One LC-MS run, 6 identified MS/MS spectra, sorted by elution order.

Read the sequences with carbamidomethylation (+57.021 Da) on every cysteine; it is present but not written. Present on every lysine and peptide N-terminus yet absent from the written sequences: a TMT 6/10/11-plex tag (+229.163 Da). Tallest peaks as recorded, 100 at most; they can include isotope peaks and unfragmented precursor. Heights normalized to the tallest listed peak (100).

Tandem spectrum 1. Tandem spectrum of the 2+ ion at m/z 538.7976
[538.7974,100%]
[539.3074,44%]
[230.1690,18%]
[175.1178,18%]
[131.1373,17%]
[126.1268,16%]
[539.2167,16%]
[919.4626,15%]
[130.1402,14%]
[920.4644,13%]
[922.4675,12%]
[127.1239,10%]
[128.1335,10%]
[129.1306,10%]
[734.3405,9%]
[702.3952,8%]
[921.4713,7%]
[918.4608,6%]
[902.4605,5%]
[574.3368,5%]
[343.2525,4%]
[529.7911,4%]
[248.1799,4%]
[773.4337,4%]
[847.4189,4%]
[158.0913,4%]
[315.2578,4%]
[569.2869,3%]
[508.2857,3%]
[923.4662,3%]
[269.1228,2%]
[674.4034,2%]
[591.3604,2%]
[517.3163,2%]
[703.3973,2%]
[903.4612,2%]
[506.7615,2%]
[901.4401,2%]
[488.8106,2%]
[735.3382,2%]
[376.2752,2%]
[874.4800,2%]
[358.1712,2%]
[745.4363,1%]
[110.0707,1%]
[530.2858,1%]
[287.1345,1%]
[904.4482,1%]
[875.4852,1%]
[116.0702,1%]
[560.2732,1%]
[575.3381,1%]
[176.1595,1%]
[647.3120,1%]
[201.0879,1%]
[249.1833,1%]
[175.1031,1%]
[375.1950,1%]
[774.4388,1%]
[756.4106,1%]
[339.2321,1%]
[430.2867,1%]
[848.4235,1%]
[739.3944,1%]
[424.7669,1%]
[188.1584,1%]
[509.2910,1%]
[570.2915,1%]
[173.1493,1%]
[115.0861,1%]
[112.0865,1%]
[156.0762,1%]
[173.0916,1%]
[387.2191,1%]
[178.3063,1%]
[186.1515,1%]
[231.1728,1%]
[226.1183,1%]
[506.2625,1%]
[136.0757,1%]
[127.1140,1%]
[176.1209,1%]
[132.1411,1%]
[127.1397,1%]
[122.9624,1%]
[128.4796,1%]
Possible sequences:
1) LSSGQAER 99%
Mods: only the fixed ones
Chemical formula: C41[13C]4H78N13[15N]O16
Calculated mass: 1075.5825 Da
Error: -1.7 ppm
From protein: G protein-regulated inducer of neurite outgrowth 1 (Gprin1, Q3UNH4)
Organism: Mus musculus
Marked peaks:
112.09 Imm-R-NH3
126.13 tag reporter
127.12 tag reporter
127.14 tag reporter
128.13 tag reporter
129.13 tag reporter
130.14 tag reporter
131.14 tag reporter
132.14 tag reporter iso1
158.09 y1-NH3
173.09 internal-AE-CO
175.12 y1
176.12 y1 iso1
201.09 internal-AE
230.17 cleaved tag
231.17 cleaved tag iso1
287.13 y2-NH3
315.26 a1
343.25 b1
358.17 y3-NH3
375.20 y3
430.29 b2
517.32 b3
529.79 precursor-H2O^2
530.29 precursor-NH3^2
538.80 precursor^2
560.27 y5
574.34 b4
575.34 b4 iso1
647.31 y6
674.40 a5
702.40 b5
703.40 b5 iso1
734.34 y7
735.34 y7 iso1
745.44 a6
756.41 b6-NH3
773.43 b6
774.44 b6 iso1

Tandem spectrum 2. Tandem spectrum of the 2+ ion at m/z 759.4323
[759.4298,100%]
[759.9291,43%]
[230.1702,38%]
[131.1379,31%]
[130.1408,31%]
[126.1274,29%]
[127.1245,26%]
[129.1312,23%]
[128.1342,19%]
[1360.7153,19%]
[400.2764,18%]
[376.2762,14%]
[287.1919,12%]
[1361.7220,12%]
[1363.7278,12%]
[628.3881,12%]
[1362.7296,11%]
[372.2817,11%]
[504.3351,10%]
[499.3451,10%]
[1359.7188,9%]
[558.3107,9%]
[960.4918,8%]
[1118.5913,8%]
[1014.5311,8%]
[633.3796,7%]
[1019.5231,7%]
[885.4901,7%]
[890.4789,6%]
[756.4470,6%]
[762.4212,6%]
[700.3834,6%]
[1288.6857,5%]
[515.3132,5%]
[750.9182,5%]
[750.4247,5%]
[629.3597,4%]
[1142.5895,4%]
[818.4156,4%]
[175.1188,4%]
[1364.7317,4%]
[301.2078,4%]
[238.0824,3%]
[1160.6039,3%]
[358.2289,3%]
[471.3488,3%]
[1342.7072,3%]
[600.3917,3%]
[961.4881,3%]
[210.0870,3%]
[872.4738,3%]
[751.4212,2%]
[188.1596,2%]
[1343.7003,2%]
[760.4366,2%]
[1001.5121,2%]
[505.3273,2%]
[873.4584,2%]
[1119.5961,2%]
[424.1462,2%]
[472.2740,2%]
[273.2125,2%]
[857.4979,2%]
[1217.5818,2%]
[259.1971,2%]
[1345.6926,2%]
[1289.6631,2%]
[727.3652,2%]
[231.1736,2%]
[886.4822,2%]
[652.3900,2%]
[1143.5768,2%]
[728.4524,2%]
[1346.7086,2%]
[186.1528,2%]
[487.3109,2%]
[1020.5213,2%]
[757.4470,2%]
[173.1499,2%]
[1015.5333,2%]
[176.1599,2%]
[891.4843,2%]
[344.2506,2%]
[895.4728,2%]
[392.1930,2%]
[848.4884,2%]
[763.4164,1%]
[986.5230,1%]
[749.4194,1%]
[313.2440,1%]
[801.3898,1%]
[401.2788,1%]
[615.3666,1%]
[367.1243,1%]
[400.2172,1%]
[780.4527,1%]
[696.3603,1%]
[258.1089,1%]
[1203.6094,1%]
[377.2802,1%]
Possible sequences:
1) GIVEQEEQK 99%
Mods: only the fixed ones
Chemical formula: C60[13C]8H114N14[15N]2O22
Calculated mass: 1516.8503 Da
Error: -0.1 ppm
From protein: Splicing factor C9orf78 homolog (Q3TQI7)
Organism: Mus musculus
Marked peaks:
126.13 tag reporter
127.12 tag reporter
128.13 tag reporter
129.13 tag reporter
130.14 tag reporter
131.14 tag reporter
230.17 cleaved tag
231.17 cleaved tag iso1
258.11 internal-EQ
259.20 a1
287.19 b1
372.28 a2
376.28 y1
377.28 y1 iso1
400.28 b2
401.28 b2 iso1
471.35 a3
487.31 y2-NH3
499.35 b3
504.34 y2
600.39 a4
615.37 y3-H2O
628.39 b4
633.38 y3
728.45 a5
750.42 precursor-H2O^2
750.92 precursor-NH3^2
751.42 precursor-NH3^2 iso1
756.45 b5
757.45 b5 iso1
759.43 precursor^2
759.93 precursor^2 iso1
760.44 precursor^2 iso2
762.42 y4
857.50 a6
872.47 y5-H2O
873.46 y5-NH3
885.49 b6
890.48 y5
891.48 y5 iso1
1001.51 y6-H2O
1014.53 b7
1015.53 b7 iso1
1019.52 y6
1020.52 y6 iso1
1118.59 y7
1119.60 y7 iso1
1142.59 b8

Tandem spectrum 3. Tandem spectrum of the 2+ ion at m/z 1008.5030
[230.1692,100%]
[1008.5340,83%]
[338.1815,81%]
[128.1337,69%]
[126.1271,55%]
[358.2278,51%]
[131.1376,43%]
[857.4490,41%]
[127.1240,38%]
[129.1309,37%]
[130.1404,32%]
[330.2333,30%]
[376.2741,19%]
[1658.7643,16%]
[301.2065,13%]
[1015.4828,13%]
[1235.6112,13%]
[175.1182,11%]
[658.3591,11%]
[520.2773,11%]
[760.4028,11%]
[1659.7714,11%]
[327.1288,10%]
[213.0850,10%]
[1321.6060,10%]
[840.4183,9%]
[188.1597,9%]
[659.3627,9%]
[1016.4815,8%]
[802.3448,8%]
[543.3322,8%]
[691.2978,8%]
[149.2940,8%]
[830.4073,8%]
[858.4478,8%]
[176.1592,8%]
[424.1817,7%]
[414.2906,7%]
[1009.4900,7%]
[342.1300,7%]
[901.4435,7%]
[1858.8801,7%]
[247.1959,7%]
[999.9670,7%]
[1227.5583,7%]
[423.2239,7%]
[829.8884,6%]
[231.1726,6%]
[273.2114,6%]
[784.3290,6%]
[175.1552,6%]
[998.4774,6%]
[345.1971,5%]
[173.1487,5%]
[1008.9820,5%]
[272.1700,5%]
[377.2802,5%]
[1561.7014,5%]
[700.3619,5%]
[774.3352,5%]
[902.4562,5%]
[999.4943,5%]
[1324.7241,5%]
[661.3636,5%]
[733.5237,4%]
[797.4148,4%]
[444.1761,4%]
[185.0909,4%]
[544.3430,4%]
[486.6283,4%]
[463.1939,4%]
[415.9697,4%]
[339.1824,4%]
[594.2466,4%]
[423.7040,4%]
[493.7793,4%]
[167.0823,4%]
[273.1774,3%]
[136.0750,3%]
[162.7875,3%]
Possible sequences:
1) QPPGGDYSQPPPLDYR 90%
Mods: only the fixed ones
Chemical formula: C88[13C]4H135N22[15N]O28
Calculated mass: 2014.9951 Da
Error: -1.8 ppm
Marked peaks:
126.13 tag reporter
127.12 tag reporter
128.13 tag reporter
129.13 tag reporter
130.14 tag reporter
131.14 tag reporter
136.08 Imm-Y
175.12 y1
230.17 cleaved tag
231.17 cleaved tag iso1
327.13 internal-PGGD
330.23 a1
338.18 y2
339.18 y2 iso1
358.23 b1
423.22 internal-PPLD
424.18 internal-PPGGD
520.28 internal-PPPLD
760.40 y6
829.89 y15^2
840.42 y7-NH3
857.45 y7
858.45 y7 iso1
999.49 precursor-H2O^2
1235.61 y10
1561.70 y14
1658.76 y15
1659.77 y15 iso1
Another precursor seems to contribute: AIEDEGGNPDEIEVTSECNKK (3+), giving y1 376.27, b2 414.29, b3 543.33, b4 658.36, b7 901.44, b8 1015.48, b10 1227.56, y7 1324.72

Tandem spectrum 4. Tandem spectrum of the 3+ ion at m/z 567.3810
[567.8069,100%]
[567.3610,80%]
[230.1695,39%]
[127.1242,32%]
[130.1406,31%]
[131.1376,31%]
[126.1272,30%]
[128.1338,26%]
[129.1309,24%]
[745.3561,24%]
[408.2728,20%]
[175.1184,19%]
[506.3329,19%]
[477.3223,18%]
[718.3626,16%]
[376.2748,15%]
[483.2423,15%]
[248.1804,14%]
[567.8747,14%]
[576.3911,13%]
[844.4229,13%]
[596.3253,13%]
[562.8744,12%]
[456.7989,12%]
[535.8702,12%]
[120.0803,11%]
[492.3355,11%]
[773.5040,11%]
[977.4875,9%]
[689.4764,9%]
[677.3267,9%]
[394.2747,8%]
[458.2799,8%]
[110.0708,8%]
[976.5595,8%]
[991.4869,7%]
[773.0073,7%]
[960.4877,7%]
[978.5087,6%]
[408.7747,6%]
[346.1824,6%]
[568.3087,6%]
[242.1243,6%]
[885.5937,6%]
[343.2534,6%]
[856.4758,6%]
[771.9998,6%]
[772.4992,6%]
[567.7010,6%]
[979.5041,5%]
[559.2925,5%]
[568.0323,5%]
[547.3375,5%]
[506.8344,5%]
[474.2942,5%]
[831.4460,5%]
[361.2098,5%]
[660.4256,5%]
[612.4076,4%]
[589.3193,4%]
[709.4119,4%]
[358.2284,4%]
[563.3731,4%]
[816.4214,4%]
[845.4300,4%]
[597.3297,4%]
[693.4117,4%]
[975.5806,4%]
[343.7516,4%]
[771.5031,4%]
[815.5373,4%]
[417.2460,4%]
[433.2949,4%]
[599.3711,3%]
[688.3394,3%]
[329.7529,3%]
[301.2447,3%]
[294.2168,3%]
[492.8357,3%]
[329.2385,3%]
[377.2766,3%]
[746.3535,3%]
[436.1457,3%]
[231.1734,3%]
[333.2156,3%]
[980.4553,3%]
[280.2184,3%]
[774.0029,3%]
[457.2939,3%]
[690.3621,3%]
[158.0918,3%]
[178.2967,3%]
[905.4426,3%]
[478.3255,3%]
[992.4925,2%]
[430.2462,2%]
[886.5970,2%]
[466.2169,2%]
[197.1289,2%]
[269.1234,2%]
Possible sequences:
1) KVEPVLVTK 99%
Mods: only the fixed ones
Chemical formula: C71[13C]12H145N14[15N]3O19
Calculated mass: 1699.1216 Da
Error: -0.3 ppm
From protein: Kinectin (Ktn1, Q61595)
Organism: Mus musculus
Marked peaks:
126.13 tag reporter
127.12 tag reporter
128.13 tag reporter
129.13 tag reporter
130.14 tag reporter
131.14 tag reporter
230.17 cleaved tag
231.17 cleaved tag iso1
294.22 b1^2
376.27 y1
377.28 y1 iso1
408.27 b3^2
408.77 b3^2 iso1
456.80 b4^2
477.32 y2
478.33 y2 iso1
506.33 b5^2
506.83 b5^2 iso1
562.87 b6^2
563.37 b6^2 iso1
576.39 y3
612.41 b7^2
689.48 y4
815.54 b3
885.59 y6
886.60 y6 iso1
Another precursor seems to contribute: LDMEIER (2+), giving y1 175.12, y3 417.25, b2 458.28, b3 589.32, y5 677.33, b4 718.36, b5 831.45, b6 960.49

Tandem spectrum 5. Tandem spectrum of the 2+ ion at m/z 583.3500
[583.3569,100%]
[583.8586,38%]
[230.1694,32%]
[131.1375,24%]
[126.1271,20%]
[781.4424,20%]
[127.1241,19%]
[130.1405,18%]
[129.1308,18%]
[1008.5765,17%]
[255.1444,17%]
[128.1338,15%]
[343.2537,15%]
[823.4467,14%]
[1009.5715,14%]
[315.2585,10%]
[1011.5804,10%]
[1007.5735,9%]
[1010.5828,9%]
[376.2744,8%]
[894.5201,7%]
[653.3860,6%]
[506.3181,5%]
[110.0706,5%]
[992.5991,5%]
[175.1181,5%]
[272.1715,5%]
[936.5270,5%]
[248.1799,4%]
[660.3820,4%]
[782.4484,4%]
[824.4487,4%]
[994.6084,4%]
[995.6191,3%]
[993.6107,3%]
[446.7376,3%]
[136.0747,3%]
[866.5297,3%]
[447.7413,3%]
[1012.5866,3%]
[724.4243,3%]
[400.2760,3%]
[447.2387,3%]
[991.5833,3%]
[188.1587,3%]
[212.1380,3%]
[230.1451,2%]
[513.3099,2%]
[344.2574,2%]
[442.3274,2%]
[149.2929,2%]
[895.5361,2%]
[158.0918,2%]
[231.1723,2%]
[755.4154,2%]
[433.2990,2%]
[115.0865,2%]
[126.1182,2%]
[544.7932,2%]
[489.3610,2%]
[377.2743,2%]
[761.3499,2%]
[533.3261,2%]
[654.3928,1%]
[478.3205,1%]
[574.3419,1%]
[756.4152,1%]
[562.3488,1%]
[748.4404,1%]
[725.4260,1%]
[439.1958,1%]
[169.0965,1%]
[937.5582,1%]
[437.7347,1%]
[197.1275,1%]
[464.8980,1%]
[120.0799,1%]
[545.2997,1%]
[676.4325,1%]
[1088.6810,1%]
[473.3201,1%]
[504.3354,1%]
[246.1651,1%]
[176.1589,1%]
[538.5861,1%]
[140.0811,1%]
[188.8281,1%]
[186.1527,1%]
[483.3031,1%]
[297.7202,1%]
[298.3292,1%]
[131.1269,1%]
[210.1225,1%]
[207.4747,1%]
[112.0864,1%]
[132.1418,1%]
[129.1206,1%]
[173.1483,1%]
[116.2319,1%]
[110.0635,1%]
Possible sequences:
1) IYFAGLPR 99%
Mods: only the fixed ones
Chemical formula: C54[13C]4H89N12[15N]O12
Calculated mass: 1164.6858 Da
Error: -0.3 ppm
From protein: Vitamin K-dependent protein S (Pros1, Q08761)
Organism: Mus musculus
Marked peaks:
112.09 Imm-R-NH3
120.08 Imm-F
126.12 tag reporter
126.13 tag reporter
127.12 tag reporter
128.13 tag reporter
129.13 tag reporter
130.14 tag reporter
131.14 tag reporter
132.14 tag reporter iso1
136.07 Imm-Y
158.09 y1-NH3
175.12 y1
230.17 cleaved tag
231.17 cleaved tag iso1
255.14 y2-NH3
272.17 y2
315.26 a1
343.25 b1
344.26 b1 iso1
439.20 internal-YFAG
478.32 a2
506.32 b2
513.31 y5
574.34 precursor-H2O^2
653.39 b3
654.39 b3 iso1
660.38 y6
724.42 b4
725.43 b4 iso1
781.44 b5
782.45 b5 iso1
823.45 y7
824.45 y7 iso1
866.53 a6
894.52 b6
991.58 b7

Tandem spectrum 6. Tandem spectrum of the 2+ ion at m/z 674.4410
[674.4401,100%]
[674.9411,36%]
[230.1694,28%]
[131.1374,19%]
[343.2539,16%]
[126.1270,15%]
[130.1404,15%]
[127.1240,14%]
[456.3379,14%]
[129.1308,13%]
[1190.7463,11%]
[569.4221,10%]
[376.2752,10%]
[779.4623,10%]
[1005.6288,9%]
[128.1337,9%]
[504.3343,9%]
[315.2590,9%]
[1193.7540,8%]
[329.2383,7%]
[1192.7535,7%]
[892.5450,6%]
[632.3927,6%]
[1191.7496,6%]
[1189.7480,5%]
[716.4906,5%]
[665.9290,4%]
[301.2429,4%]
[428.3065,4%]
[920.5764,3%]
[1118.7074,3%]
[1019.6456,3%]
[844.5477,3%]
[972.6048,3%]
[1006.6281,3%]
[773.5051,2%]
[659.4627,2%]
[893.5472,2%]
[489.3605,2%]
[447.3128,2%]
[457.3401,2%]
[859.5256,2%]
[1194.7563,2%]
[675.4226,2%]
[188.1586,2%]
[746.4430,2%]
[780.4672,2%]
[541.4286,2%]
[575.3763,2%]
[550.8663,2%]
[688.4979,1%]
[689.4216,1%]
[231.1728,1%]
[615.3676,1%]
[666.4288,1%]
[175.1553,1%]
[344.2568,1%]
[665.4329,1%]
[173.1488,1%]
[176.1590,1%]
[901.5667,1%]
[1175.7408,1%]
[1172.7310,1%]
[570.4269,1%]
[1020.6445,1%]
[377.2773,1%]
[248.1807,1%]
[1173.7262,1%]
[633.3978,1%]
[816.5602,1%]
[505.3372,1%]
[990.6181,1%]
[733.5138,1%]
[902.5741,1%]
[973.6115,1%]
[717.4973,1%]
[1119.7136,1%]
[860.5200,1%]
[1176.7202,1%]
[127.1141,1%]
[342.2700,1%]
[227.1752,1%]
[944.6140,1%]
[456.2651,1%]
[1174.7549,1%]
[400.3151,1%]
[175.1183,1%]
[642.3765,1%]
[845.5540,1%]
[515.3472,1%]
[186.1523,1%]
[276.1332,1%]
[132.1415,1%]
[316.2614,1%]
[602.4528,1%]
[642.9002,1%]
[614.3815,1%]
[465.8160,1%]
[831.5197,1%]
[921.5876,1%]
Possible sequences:
1) VVFNGLLK 99%
Mods: only the fixed ones
Chemical formula: C59[13C]8H112N12[15N]2O14
Calculated mass: 1346.8692 Da
Error: -1.3 ppm
Marked peaks:
126.13 tag reporter
127.12 tag reporter
128.13 tag reporter
129.13 tag reporter
130.14 tag reporter
131.14 tag reporter
132.14 tag reporter iso1
230.17 cleaved tag
231.17 cleaved tag iso1
301.24 a1
329.24 b1
376.28 y1
377.28 y1 iso1
400.32 a2
428.31 b2
489.36 y2
575.38 b3
659.46 y4
665.43 precursor-H2O^2
665.93 precursor-NH3^2
666.43 precursor-NH3^2 iso1
674.44 precursor^2
674.94 precursor^2 iso1
689.42 b4
746.44 b5
773.51 y5
859.53 b6
920.58 y6
921.59 y6 iso1
944.61 a7
972.60 b7
973.61 b7 iso1
1019.65 y7
1020.64 y7 iso1

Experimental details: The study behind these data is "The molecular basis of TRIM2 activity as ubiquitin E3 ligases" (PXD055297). The study covers Homo sapiens and Mus musculus. The study identifies ubiquitination substrates of the E3 ligase TRIM2 with ubiquitin-specific proximity labelling and TMT proteomics in transfected HEK293-T cells, maps TMEM106B ubiquitination sites and interactors, and profiles the full proteome of wild type versus TRIM2/TRIM3 double knockout mouse stem cell-derived neurons. Conditions of this sample: method: TMT isobaric labelling, high pH reversed-phase fractionation, nanoLC-MS/MS DDA; fraction: fraction 7. The protein sample was treated with trypsin for digestion. MS/MS fragmentation: HCD.